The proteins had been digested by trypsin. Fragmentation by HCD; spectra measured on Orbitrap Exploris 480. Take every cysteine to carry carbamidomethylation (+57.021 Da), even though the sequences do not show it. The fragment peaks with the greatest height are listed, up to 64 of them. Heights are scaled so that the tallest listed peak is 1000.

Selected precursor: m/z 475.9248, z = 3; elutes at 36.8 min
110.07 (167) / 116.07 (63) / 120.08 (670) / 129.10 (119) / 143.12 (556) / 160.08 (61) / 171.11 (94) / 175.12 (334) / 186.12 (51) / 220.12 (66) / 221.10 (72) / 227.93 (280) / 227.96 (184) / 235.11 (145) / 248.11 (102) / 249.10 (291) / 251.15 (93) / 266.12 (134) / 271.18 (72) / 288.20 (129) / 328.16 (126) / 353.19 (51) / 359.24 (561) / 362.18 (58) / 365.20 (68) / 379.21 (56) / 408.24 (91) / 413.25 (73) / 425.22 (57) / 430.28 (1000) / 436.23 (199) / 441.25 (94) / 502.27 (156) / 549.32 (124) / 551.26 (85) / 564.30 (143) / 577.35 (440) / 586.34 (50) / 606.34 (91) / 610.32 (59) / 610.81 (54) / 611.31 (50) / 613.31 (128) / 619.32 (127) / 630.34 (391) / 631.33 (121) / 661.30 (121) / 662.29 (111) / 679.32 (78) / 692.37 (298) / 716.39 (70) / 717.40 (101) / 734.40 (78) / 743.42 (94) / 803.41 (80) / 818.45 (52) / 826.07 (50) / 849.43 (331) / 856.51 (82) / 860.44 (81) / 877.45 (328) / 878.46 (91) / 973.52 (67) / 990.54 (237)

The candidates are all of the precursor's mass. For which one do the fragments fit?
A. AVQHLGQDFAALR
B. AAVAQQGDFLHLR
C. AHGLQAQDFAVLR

Best fit: A
Counting the matched b and y ions gives 16 for A, 3 for B and 4 for C.

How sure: very high, 99%
Marked peaks: {"y4+": 430.28, "immonium F": 120.08, "y3+": 359.24, "a2+": 143.12, "y5+": 577.35, "y1+": 175.12, "b8+": 849.43, "y8+": 877.45, "y6+": 692.37, "y9+": 990.54, "b4+": 436.23, "immonium H": 110.07, "y10++": 564.30, "QH internal": 266.12, "y2+": 288.20, "y11-H2O++": 619.32, "b5+": 549.32, "b2+": 171.11, "HL internal": 251.15, "a4+": 408.24, "b6+": 606.34, "y8-NH3+": 860.44, "y7-NH3+": 803.41, "b7+": 734.40, "y4-NH3+": 413.25, "a3+": 271.18, "b7-H2O+": 716.39, "VQH internal": 365.20, "y9-NH3+": 973.52, "b8++": 425.22, "QHL internal": 379.21}